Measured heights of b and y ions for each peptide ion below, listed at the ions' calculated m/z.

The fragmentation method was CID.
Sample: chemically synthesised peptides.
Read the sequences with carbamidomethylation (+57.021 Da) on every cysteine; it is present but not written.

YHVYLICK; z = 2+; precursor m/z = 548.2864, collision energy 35
301.130	6201 b2
307.143	700 y2
400.198	3401 b3
420.228	500 y3
466.755	3701 y7^2+
533.312	700 y4
563.261	400 b4
676.345	600 b5
696.375	4800 y5
789.429	1000 b6
795.443	10000 y6
932.502	100 y7
949.460	500 b7

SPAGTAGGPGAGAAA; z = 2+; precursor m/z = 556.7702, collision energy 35
161.092	417 y2
256.129	834 b3
289.151	834 y4
313.151	417 b4
414.198	2917 b5
485.235	2500 b6
514.262	2500 y7
542.257	3334 b7
571.283	1667 y8
599.278	1667 b8
628.305	2917 y9
699.342	3751 y10
753.353	417 b10
824.390	2917 b11
857.411	1667 y12
881.411	834 b12
952.448	10000 b13

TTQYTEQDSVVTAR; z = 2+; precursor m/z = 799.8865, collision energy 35
246.156	700 y2
331.161	700 b3
347.204	6001 y3
446.272	7300 y4
494.225	2000 b4
545.341	1600 y5
595.272	1100 b5
632.373	3101 y6
634.810	200 y11^2+
698.839	7798 y12^2+
724.315	1300 b6
747.400	4500 y7
749.363	600 y13^2+
852.373	1100 b7
875.458	6401 y8
967.400	1500 b8
1004.501	6802 y9
1054.432	700 b9
1105.548	10000 y10
1153.501	3000 b10
1252.569	4299 b11
1268.612	6802 y11
1353.617	900 b12
1396.670	600 y12
1424.654	700 b13

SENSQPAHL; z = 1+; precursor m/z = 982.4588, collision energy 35
340.198	100 y3
418.157	200 b4
437.251	10000 y4
546.215	600 b5
565.309	100 y5
643.268	100 b6
652.341	800 y6
714.305	1100 b7
766.384	2700 y7
851.364	9702 b8
895.427	100 y8

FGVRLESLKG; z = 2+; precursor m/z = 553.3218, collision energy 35
204.134	1000 y2
205.097	100 b2
317.218	300 y3
323.692	300 y6^2+
351.700	400 b6^2+
395.216	800 b7^2+
404.250	1100 y4
451.277	400 y8^2+
460.267	400 b4
479.788	800 y9^2+
515.806	3401 b9^2+
533.293	200 y5
573.351	200 b5
646.377	200 y6
702.393	2100 b6
789.425	1100 b7
802.478	100 y7
901.547	200 y8
902.509	10000 b8
958.568	100 y9